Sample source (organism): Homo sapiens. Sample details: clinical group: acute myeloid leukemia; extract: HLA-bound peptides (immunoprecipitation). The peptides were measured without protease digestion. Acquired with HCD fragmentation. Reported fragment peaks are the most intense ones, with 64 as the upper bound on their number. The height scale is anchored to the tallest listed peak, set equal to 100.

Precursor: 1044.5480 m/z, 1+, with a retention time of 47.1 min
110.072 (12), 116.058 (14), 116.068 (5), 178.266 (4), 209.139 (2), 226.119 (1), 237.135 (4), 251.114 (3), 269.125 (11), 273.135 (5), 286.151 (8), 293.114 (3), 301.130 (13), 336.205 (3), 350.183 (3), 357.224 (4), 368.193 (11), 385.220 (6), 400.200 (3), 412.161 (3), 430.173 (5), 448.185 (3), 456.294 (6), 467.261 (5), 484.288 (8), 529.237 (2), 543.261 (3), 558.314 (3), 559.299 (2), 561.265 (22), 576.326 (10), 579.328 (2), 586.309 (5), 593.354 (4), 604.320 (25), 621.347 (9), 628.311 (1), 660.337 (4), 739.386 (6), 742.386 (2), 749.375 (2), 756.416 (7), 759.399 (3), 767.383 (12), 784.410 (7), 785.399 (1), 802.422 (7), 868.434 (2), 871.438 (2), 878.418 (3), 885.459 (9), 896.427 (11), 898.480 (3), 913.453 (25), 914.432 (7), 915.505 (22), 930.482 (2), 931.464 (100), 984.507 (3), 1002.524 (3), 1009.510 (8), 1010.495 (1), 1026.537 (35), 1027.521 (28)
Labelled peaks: 561.265 [y4], 660.337 [y5 +V], 759.399 [y6 +V], 915.505 [y7 +R], 286.151 [b2 +ER], 385.220 [b3 +V], 484.288 [b4 +V], 621.347 [b5 +H], 784.410 [b6 +Y], 913.453 [b7 +E], 543.261 [y4-H2O], 898.480 [y7-NH3], 467.261 [b4-NH3], 604.320 [b5-NH3], 767.383 [b6-NH3], 896.427 [b7-NH3], 357.224 [a3], 456.294 [a4], 593.354 [a5], 756.416 [a6], 885.459 [a7], 1026.537 [precursor-H2O], 1027.521 [precursor-NH3], 209.139 [VH-CO internal], 237.135 [VH internal], 273.135 [HY-CO internal], 293.114 [YE internal], 301.130 [HY internal], 336.205 [VVH internal], 400.200 [VHY internal], 412.161 [HYE-H2O internal], 430.173 [HYE internal], 529.237 [VHYE internal], 110.072 [imm H]
Best candidate: ERVVHYEI, probability 99%
Precursor error: +0.7 ppm; Intensity explained: 59%; Backbone bonds with an ion: 7 of 7; Taxon: Homo sapiens; Neutral mass: 1043.541 Da; Residues the ladder does not order: none